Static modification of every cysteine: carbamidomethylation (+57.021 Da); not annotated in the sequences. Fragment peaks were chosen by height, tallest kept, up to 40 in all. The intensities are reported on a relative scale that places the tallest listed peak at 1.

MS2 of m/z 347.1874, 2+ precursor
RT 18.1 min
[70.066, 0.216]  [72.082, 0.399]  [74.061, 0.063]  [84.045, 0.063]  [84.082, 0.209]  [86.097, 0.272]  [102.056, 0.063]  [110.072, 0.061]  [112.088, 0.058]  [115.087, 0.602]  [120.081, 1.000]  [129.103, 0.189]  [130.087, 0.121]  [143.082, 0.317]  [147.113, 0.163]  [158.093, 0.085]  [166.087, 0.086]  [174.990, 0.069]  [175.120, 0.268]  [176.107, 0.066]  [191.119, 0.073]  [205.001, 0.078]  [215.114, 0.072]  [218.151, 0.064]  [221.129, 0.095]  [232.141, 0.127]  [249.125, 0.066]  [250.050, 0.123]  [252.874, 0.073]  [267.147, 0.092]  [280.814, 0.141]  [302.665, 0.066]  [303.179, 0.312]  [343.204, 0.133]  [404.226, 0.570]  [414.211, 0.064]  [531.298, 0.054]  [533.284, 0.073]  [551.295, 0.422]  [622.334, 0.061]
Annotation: 120.081 = F immonium | 115.087 = a(2) | 404.226 = y(4) | 551.295 = y(5) | 143.082 = b(2) | 303.179 = y(3) | 175.120 = y(1) | 232.141 = y(2) | 221.129 = internal-FT-CO | 267.147 = y(5)-H2O^2+ | 158.093 = y(1)-NH3 | 533.284 = y(5)-H2O | 215.114 = y(2)-NH3 | 249.125 = internal-FT | 302.665 = y(6)-H2O^2+ | 74.061 = T immonium | 622.334 = y(6) | 112.088 = R-NH3 immonium
Call: AAFTAGR
P(correct): 99%
Formula: C30H48N10O9; Precursor error: -0.5 ppm; Intensity explained: 61%; Cleavages seen: 6 of 6; Source protein: Enolase-phosphatase E1 (ENOPH1, Q9UHY7); Precursor neutral mass: 692.360 Da; Stretches of unproven order: none

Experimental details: Material from Homo sapiens was analysed. Experimental condition: time: 7 h; method: label-free. For digestion, trypsin was used. Ion dissociation was performed by HCD.